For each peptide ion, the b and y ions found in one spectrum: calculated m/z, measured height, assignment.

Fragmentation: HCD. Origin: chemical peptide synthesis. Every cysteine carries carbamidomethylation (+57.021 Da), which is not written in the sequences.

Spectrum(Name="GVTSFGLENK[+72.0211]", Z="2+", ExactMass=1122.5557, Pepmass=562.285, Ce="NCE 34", ms2=[(157.097,0.480,"b(2)"),(258.145,0.198,"b(3)"),(390.200,0.062,"y(6)++"),(462.219,0.238,"y(3)"),(575.304,0.166,"y(4)"),(632.325,1.000,"y(5)"),(779.393,0.660,"y(6)"),(866.425,0.539,"y(7)"),(967.473,0.530,"y(8)")])

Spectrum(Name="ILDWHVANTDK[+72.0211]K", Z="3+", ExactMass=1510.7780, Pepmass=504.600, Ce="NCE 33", ms2=[(147.113,0.318,"y(1)"),(227.175,0.168,"b(2)"),(347.229,0.989,"y(2)"),(462.256,0.127,"y(3)"),(492.759,0.539,"y(8)++"),(563.304,0.141,"y(4)"),(585.799,0.248,"y(9)++"),(643.312,0.228,"y(10)++"),(677.346,0.253,"y(5)"),(699.854,0.285,"y(11)++"),(748.384,1.000,"y(6)"),(847.452,0.729,"y(7)"),(984.511,0.208,"y(8)")])

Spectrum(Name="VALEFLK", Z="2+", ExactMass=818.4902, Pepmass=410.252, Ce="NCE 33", ms2=[(147.113,0.997,"y(1)"),(171.113,0.698,"b(2)"),(260.197,1.000,"y(2)"),(407.265,0.728,"y(3)"),(536.308,0.440,"y(4)"),(649.392,0.928,"y(5)"),(720.429,0.740,"y(6)")])

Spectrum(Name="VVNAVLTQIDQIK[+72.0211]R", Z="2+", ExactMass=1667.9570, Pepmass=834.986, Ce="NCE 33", ms2=[(175.119,0.186,"y(1)"),(199.144,0.120,"b(2)"),(313.187,0.313,"b(3)"),(375.235,0.144,"y(2)"),(384.224,0.618,"b(4)"),(483.293,0.130,"b(5)"),(488.319,0.055,"y(3)"),(596.377,0.054,"b(6)"),(616.378,0.295,"y(4)"),(731.405,0.224,"y(5)"),(844.489,0.246,"y(6)"),(972.547,0.297,"y(7)"),(1073.595,0.769,"y(8)"),(1186.679,1.000,"y(9)"),(1285.747,0.281,"y(10)"),(1356.785,0.078,"y(11)"),(1470.828,0.119,"y(12)")])

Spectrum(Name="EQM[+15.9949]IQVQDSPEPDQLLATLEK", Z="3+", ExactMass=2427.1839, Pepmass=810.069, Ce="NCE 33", ms2=[(147.113,0.163,"y(1)"),(258.108,0.108,"b(2)"),(276.155,0.090,"y(2)"),(389.239,0.108,"y(3)"),(405.144,0.176,"b(3)"),(490.287,0.197,"y(4)"),(518.228,0.105,"b(4)"),(561.324,0.269,"y(5)"),(564.319,0.324,"y(10)++"),(646.286,0.213,"b(5)"),(674.408,0.256,"y(6)"),(677.367,0.102,"y(12)++"),(720.883,0.023,"y(13)++"),(745.355,0.188,"b(6)"),(787.492,0.124,"y(7)"),(873.413,0.034,"b(7)"),(915.551,0.136,"y(8)"),(1030.578,0.124,"y(9)"),(1075.472,0.044,"b(9)"),(1127.631,1.000,"y(10)"),(1256.673,0.081,"y(11)"),(1353.726,0.271,"y(12)"),(1440.758,0.033,"y(13)"),(1555.785,0.050,"y(14)")])

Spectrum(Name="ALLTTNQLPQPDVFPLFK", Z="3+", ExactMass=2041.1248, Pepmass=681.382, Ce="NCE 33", ms2=[(147.113,0.119,"y(1)"),(185.128,0.303,"b(2)"),(294.181,0.163,"y(2)"),(298.213,0.056,"b(3)"),(399.260,0.039,"b(4)"),(407.265,0.033,"y(3)"),(481.771,0.126,"y(8)++"),(504.318,0.681,"y(4)"),(651.386,0.187,"y(5)"),(742.409,0.202,"b(7)"),(750.455,0.131,"y(6)"),(855.493,0.090,"b(8)"),(865.482,0.128,"y(7)"),(962.535,1.000,"y(8)"),(1187.646,0.425,"y(10)"),(1300.730,0.045,"y(11)")])

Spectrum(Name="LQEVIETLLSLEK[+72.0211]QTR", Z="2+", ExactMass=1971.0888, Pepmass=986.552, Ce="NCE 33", ms2=[(175.119,0.240,"y(1)"),(242.150,0.731,"b(2)"),(276.167,0.100,"y(2)"),(371.193,0.701,"b(3)"),(404.225,0.137,"y(3)"),(470.261,0.296,"b(4)"),(583.345,0.061,"b(5)"),(604.341,0.260,"y(4)"),(712.388,0.040,"b(6)"),(733.384,0.355,"y(5)"),(813.435,0.061,"b(7)"),(846.468,0.282,"y(6)"),(926.519,0.025,"b(8)"),(933.500,1.000,"y(7)"),(1046.584,0.877,"y(8)"),(1159.668,0.449,"y(9)"),(1260.716,0.547,"y(10)"),(1389.758,0.737,"y(11)"),(1502.842,0.613,"y(12)"),(1601.911,0.176,"y(13)"),(1730.953,0.183,"y(14)")])

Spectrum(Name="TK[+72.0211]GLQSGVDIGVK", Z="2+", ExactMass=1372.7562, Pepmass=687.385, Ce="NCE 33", ms2=[(147.113,0.128,"y(1)"),(246.181,0.038,"y(2)"),(302.171,0.435,"b(2)"),(303.203,0.217,"y(3)"),(359.193,0.552,"b(3)"),(416.287,0.353,"y(4)"),(422.232,0.004,"b(8)++"),(472.277,0.077,"b(4)"),(531.314,0.157,"y(5)"),(600.335,0.029,"b(5)"),(630.382,0.034,"y(6)"),(636.862,0.038,"y(12)++"),(774.436,0.399,"y(8)"),(843.457,0.010,"b(8)"),(902.494,0.221,"y(9)"),(958.484,0.025,"b(9)"),(1015.578,0.140,"y(10)"),(1072.600,1.000,"y(11)"),(1128.589,0.006,"b(11)"),(1272.716,0.010,"y(12)")])

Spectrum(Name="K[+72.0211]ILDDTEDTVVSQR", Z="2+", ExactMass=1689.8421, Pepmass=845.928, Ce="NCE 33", ms2=[(175.119,0.125,"y(1)"),(303.178,0.045,"y(2)"),(314.207,0.501,"b(2)"),(390.210,0.287,"y(3)"),(427.292,0.123,"b(3)"),(489.278,0.179,"y(4)"),(542.318,0.053,"b(4)"),(588.346,0.064,"y(5)"),(651.327,0.054,"b(11)++"),(657.345,0.036,"b(5)"),(689.394,0.274,"y(6)"),(804.421,0.174,"y(7)"),(933.464,0.144,"y(8)"),(1034.511,0.355,"y(9)"),(1149.538,0.347,"y(10)"),(1264.565,0.561,"y(11)"),(1301.647,0.580,"b(11)"),(1377.649,1.000,"y(12)"),(1490.733,0.113,"y(13)")])

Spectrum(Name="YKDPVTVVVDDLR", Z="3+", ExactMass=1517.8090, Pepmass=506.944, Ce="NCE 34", ms2=[(175.119,0.415,"y(1)"),(288.203,1.000,"y(2)"),(292.166,0.057,"b(2)"),(402.219,0.046,"b(7)++"),(403.230,0.189,"y(3)"),(407.193,0.175,"b(3)"),(518.257,0.493,"y(4)"),(603.314,0.095,"b(5)"),(617.325,0.840,"y(5)"),(704.361,0.144,"b(6)"),(716.394,0.623,"y(6)"),(803.430,0.191,"b(7)"),(815.462,0.151,"y(7)"),(916.510,0.121,"y(8)")])

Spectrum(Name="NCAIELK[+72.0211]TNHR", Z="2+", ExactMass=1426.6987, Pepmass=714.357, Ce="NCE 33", ms2=[(175.119,1.000,"y(1)"),(527.268,0.114,"y(4)"),(727.385,0.148,"y(5)"),(840.469,0.205,"y(6)"),(969.511,0.317,"y(7)"),(1082.595,0.268,"y(8)"),(1153.632,0.215,"y(9)"),(1313.663,0.212,"y(10)")])

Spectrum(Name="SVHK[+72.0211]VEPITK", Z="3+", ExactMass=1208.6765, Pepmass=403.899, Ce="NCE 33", ms2=[(147.113,0.318,"y(1)"),(187.108,0.094,"b(2)"),(229.652,0.198,"y(4)++"),(248.160,1.000,"y(2)"),(262.645,0.053,"b(4)++"),(324.167,0.449,"b(3)"),(361.245,0.201,"y(3)"),(458.297,0.567,"y(4)"),(512.295,0.047,"y(8)++"),(524.283,0.593,"b(4)"),(587.340,0.039,"y(5)"),(623.351,0.213,"b(5)"),(686.408,0.032,"y(6)"),(752.394,0.062,"b(6)"),(886.524,0.018,"y(7)")])

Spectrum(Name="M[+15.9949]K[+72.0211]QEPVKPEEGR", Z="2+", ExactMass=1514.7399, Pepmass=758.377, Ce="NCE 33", ms2=[(175.119,0.082,"y(1)"),(232.140,0.234,"y(2)"),(348.159,0.335,"b(2)"),(361.183,0.131,"y(3)"),(456.251,0.047,"y(8)++"),(476.217,0.234,"b(3)"),(490.226,0.019,"y(4)"),(520.772,0.017,"y(9)++"),(584.801,0.069,"y(10)++"),(587.278,0.905,"y(5)"),(605.260,0.193,"b(4)"),(684.859,0.121,"y(11)++"),(715.373,0.174,"y(6)"),(801.381,0.029,"b(6)"),(814.442,0.039,"y(7)"),(911.495,1.000,"y(8)"),(929.476,0.045,"b(7)"),(1040.537,0.320,"y(9)"),(1168.596,0.306,"y(10)"),(1284.614,0.022,"b(10)"),(1368.712,0.040,"y(11)")])